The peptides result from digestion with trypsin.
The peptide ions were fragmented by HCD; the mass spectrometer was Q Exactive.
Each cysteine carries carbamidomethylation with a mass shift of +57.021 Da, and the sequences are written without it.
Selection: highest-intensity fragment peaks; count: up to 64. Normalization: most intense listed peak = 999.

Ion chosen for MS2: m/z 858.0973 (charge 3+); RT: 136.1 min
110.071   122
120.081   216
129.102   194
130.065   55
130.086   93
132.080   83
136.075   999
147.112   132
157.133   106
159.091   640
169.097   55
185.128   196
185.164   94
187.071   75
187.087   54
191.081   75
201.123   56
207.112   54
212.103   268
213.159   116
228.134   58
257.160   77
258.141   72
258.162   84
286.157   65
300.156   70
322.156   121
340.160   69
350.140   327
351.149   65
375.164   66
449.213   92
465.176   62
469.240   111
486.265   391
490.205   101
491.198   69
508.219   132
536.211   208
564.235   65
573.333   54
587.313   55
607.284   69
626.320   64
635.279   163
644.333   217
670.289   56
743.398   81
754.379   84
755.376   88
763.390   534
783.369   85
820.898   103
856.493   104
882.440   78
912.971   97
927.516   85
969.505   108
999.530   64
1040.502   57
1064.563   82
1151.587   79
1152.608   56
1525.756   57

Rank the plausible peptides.
ADYWVLALDPNYSHALVGTPNQK, firm

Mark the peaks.
y1 +K (147.112); y4 +PNQ (486.265); y5 +T (587.313); y6 +G (644.333); y7 +V (743.398); y8 +L (856.493); y9 +A (927.516); y14 (1525.756); y14^2 (763.390); y15^2 +D (820.898); y17^2 +AL (912.971); y18^2 +L (969.505); b2 +AD (187.071); b4 +YW (536.211); b5 +V (635.279); y1-H2O (129.102); y1-NH3 (130.086); y2-H2O (257.160); y2-NH3 (258.141); y4-NH3 (469.240); y6-H2O (626.320); y14-H2O^2 (754.379); a4 (508.219); a5 (607.284); internal LA-CO (157.133); internal LA (185.128); internal VL-CO (185.164); internal PN (212.103); internal VL (213.159); internal ALD (300.156); internal PNQ (340.160); internal PNY (375.164); internal YWV (449.213); internal DYW (465.176); internal PNYSHA (670.289); imm(H) (110.071); imm(Y) (136.075); imm(W) (159.091)

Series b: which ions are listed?
b2, b4 and b5.

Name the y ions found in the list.
y1, y4, y5, y6, y7, y8, y9, y14, y15, y17 and y18.

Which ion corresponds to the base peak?
mz=136.075; ion=imm(Y); description=the immonium ion of tyrosine

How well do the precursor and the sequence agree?
With a calculated m/z of 858.0992, the error comes to -2.2 ppm.